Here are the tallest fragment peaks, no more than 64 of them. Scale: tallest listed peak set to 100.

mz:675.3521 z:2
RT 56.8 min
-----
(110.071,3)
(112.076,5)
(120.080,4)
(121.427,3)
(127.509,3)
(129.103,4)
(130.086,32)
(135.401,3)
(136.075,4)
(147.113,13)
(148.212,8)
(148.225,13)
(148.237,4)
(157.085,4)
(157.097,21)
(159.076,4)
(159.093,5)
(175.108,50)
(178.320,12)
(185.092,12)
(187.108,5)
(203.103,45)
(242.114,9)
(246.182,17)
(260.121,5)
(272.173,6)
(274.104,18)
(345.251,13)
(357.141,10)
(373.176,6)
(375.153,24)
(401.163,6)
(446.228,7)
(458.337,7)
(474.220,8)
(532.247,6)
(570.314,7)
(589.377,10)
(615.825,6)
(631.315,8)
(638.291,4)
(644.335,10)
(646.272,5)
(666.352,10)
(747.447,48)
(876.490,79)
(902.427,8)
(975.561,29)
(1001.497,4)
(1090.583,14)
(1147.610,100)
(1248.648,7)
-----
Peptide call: TTGDVEASMLVVK, confident
PTMs: none | Calculated monoisotopic mass: 1348.6908 Da | Error: -0.9 ppm | Share of listed intensity explained: 78% | Backbone bonds with an ion: 11 of 12 | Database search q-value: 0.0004 | Order not shown by the fragments: A7-S8
Matched peaks:
147.11: y1
246.18: y2
345.25: y3
458.34: y4
589.38: y5
747.45: y7
876.49: y8
975.56: y9
1090.58: y10
1147.61: y11
1248.65: y12
203.10: b2
260.12: b3
375.15: b4
474.22: b5
129.10: y1-H2O
130.09: y1-NH3
615.83: y12-H2O^2+
185.09: b2-H2O
242.11: b3-H2O
357.14: b4-H2O
175.11: a2
446.23: a5
666.35: prec-H2O^2+
159.08: internal-TG
274.10: internal-TGD
373.18: internal-TGDV

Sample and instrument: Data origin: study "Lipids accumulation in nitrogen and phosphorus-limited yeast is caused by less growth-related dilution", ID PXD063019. Organisms in this study: Yarrowia lipolytica and Rhodotorula toruloides. Enzyme: trypsin. The fragmentation method was HCD.